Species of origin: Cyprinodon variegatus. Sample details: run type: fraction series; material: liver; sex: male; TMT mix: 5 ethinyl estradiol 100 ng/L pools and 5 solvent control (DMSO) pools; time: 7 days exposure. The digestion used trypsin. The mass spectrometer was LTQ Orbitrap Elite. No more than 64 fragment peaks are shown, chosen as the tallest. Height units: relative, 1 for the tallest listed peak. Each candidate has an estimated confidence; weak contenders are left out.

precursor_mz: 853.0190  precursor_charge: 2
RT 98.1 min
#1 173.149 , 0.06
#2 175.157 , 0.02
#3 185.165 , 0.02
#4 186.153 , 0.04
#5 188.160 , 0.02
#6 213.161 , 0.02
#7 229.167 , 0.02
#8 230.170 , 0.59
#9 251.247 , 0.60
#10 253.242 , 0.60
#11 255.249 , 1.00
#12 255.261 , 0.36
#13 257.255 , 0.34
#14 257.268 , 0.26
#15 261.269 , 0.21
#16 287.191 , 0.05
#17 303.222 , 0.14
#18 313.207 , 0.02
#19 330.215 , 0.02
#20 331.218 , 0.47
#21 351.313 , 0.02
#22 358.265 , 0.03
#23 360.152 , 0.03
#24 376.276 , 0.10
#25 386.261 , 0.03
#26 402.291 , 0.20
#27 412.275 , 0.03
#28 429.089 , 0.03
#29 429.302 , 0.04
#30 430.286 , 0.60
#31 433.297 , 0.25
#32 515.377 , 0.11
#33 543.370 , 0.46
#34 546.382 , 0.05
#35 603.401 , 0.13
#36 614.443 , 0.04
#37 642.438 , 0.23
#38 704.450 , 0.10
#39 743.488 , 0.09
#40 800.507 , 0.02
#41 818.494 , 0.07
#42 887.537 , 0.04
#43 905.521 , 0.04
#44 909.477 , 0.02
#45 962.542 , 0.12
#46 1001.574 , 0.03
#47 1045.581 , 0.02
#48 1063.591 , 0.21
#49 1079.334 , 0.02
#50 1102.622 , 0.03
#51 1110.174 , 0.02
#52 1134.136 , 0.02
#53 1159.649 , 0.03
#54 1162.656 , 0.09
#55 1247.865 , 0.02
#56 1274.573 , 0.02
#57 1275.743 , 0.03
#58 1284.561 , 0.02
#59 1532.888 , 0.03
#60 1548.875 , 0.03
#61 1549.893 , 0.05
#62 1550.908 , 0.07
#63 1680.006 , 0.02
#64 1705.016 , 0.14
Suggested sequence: (tmt)-TVIVTGSNTGIGK(tmt) (99%)
Mods: a TMT 6/10/11-plex tag on the N-terminus and a TMT 6/10/11-plex tag on K13
Molecular formula: C69[13C]8H135N17[15N]2O23
Monoisotopic mass: 1704.0187 Da
Precursor error: +2.8 ppm
Bonds covered: 12 of 12
Precursor neutral mass: 1704.023 Da
Order not shown by the fragments: none
Peak assignments:
185.17 → internal VI-CO
213.16 → internal VI
230.17 → cleaved tag
303.22 → a1
331.22 → b1
358.27 → y1-H2O
360.15 → internal TGSN
376.28 → y1
402.29 → a2
412.28 → b2-H2O
430.29 → b2
433.30 → y2
515.38 → a3
543.37 → b3
546.38 → y3
603.40 → y4
614.44 → a4
642.44 → b4
704.45 → y5
743.49 → b5
800.51 → b6
818.49 → y6
887.54 → b7
905.52 → y7
962.54 → y8
1001.57 → b8
1045.58 → y9-H2O
1063.59 → y9
1102.62 → b9
1159.65 → b10
1162.66 → y10
1275.74 → y11
1705.02 → p